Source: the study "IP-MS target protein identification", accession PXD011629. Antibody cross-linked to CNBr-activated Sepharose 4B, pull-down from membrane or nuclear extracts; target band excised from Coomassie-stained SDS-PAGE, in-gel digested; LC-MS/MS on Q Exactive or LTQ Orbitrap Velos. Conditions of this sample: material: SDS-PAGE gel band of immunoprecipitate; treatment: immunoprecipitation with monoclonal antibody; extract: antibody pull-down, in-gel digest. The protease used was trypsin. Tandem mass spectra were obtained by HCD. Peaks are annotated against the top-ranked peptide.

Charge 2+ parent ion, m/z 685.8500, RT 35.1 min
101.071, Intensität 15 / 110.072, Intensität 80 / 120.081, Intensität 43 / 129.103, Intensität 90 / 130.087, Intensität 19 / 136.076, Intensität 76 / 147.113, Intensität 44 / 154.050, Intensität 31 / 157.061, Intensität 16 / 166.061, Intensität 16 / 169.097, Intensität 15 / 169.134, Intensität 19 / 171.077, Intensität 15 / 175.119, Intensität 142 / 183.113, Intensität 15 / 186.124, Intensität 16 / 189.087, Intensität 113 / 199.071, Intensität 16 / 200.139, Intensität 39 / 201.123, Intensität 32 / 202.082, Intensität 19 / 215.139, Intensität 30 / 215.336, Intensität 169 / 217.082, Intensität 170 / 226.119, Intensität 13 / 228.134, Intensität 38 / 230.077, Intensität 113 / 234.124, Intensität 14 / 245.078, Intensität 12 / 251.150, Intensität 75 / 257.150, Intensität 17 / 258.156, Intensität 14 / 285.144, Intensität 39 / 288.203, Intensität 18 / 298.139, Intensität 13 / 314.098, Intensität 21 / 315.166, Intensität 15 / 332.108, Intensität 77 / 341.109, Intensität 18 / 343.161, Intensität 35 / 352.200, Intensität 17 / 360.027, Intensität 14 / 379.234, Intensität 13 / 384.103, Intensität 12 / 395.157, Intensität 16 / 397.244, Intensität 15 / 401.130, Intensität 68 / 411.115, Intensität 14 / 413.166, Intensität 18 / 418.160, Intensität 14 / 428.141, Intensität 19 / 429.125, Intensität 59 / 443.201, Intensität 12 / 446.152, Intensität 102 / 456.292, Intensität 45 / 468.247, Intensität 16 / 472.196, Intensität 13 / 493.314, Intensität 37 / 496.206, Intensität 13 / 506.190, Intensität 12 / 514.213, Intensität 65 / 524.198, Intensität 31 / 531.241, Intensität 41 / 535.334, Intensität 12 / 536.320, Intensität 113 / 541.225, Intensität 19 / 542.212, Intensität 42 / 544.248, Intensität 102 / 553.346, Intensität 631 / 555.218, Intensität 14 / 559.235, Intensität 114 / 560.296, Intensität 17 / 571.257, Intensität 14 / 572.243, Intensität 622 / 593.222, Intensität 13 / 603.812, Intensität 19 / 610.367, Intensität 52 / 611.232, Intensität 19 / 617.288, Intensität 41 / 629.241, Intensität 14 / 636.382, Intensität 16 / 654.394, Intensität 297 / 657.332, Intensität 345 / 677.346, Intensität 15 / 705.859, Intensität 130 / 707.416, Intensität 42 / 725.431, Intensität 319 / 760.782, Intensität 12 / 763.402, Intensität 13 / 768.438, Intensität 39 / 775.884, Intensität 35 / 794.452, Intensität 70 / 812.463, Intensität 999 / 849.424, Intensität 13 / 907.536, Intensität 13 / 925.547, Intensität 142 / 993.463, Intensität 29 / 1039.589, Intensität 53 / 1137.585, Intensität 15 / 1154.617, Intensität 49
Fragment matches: [(175.119, "y1 +R"), (288.203, "y2 +L"), (456.292, "y4 +PA"), (553.346, "y5 +P"), (654.394, "y6 +T"), (725.431, "y7 +A"), (812.463, "y8 +S"), (925.547, "y9 +L"), (1039.589, "y10 +N"), (1154.617, "y11 +D"), (217.082, "b2 +SE"), (332.108, "b3 +D"), (446.152, "b4 +N"), (559.235, "b5 +L"), (536.320, "y5-NH3"), (636.382, "y6-H2O"), (707.416, "y7-H2O"), (794.452, "y8-H2O"), (907.536, "y9-H2O"), (1137.585, "y11-NH3"), (199.071, "b2-H2O"), (314.098, "b3-H2O"), (428.141, "b4-H2O"), (429.125, "b4-NH3"), (541.225, "b5-H2O"), (542.212, "b5-NH3"), (629.241, "b6-NH3"), (189.087, "a2"), (418.160, "a4"), (531.241, "a5"), (169.097, "internal PA"), (183.113, "internal LS-H2O"), (200.139, "internal NL-CO"), (201.123, "internal LS"), (202.082, "internal DN-CO"), (228.134, "internal NL"), (230.077, "internal DN"), (245.078, "internal ED"), (315.166, "internal NLS"), (343.161, "internal DNL"), (379.234, "internal PPAL")]
Best hit: SEDNLSATPPALR - 99%
Modifications: none
Taxon: Homo sapiens
Measured neutral mass: 1369.685 Da